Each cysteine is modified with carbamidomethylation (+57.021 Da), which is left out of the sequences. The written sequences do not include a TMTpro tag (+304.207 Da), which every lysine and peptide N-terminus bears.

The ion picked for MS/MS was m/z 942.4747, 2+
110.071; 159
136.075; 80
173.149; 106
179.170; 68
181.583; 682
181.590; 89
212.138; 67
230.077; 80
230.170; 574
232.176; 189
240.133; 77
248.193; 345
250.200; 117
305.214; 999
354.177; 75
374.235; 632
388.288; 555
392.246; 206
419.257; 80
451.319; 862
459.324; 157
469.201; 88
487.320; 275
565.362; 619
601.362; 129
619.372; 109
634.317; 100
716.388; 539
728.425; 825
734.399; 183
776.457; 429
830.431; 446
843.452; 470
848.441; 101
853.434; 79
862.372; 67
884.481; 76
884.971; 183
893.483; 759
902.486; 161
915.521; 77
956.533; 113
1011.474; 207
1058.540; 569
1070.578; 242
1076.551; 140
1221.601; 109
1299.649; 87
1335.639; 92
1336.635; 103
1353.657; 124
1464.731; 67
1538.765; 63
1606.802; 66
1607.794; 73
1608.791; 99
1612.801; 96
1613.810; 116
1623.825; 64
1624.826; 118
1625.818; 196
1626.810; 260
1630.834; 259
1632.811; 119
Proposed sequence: S[Phospho]LNDNIDYNK (99%)
Modifications: phosphorylation on S1; Elemental formula: C66[13C]14H129N16[15N]4O29P; Theoretical neutral mass: 1882.9323 Da; Precursor error: +1.3 ppm; Share of listed intensity explained: 48%; Bond coverage: 7 of 9; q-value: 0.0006; From protein: Chorein N-terminal domain-containing protein (PF3D7_0522400, C0H4F8); Position in protein: 3102-3111; Taxon: Plasmodium falciparum; Observed mass: 1882.935 Da; Stretches of unproven order: S1-L2, N3-D4
Peak assignments: {"451.319": "y1", "565.362": "y2", "728.425": "y3", "843.452": "y4", "956.533": "y5", "1070.578": "y6", "1299.649": "y8", "487.320": "b2-H3PO4", "601.362": "b3-H3PO4", "716.388": "b4-H3PO4", "830.431": "b5-H3PO4", "1058.540": "b7-H3PO4", "1221.601": "b8-H3PO4", "1335.639": "b9-H3PO4", "893.483": "precursor-H3PO4++", "230.077": "internal ND", "136.075": "imm(Y)", "305.214": "cleaved tag", "1336.635": "b9-H3PO4 13C"}

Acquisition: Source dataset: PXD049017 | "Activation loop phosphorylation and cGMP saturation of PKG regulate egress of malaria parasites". Sample organism: Plasmodium falciparum 3D7. Sample conditions: strain: 3D7; material: schizonts; treatment: compound 2 for 2 h then washout for 15 min; extract: phosphopeptides (SMOAC TiO2 and Fe-NTA), high pH reversed-phase fraction; tmt mix: PKG-GFP control, pkg T695A and pkg T695E lines (rapamycin treated), 3 biological x 2 technical replicates; fraction: 4. The proteins had been digested by trypsin. Fragmentation was carried out by HCD, with Orbitrap Eclipse as the instrument.